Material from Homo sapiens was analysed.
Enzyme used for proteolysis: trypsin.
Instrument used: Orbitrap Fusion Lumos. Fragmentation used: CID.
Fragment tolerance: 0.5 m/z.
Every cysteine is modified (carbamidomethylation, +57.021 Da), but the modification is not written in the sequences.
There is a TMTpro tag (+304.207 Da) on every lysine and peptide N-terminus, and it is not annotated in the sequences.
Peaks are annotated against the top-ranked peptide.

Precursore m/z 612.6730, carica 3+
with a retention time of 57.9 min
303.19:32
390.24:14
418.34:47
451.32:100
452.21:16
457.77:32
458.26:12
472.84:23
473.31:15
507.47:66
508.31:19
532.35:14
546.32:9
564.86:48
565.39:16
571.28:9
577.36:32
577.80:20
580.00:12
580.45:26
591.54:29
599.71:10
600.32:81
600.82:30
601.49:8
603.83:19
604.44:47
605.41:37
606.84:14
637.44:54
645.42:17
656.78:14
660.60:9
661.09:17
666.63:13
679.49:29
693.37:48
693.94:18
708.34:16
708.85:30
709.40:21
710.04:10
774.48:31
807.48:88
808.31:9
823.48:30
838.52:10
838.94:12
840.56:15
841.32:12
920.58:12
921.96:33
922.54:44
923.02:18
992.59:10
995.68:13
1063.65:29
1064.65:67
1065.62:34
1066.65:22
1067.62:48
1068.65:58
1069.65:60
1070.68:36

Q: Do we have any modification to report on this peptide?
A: Negative.

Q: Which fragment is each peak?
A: 451.32 y1 +K, 637.44 y2 +W, 708.34 y3 +A, 823.48 y4 +D, 922.54 y5 +V, 457.77 b6^2+, 507.47 b7^2+ +V, 564.86 b8^2+ +D, 600.32 b9^2+ +A, 693.37 b10^2+ +W, 591.54 b9-H2O^2+, 606.84 prec-H2O^3+, 452.21 y1 13C

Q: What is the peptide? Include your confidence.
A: AHAMAQVDAWK
Certainty: very strong

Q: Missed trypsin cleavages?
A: The peptide contains none.

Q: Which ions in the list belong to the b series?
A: b6, b7, b8, b9 and b10.

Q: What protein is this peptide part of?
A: Acyl-coenzyme A thioesterase 1 (ACOT1, Q86TX2), residues 390 to 400; it is shared, with other genes numbering 1.

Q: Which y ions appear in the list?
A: y1, y2, y3, y4 and y5.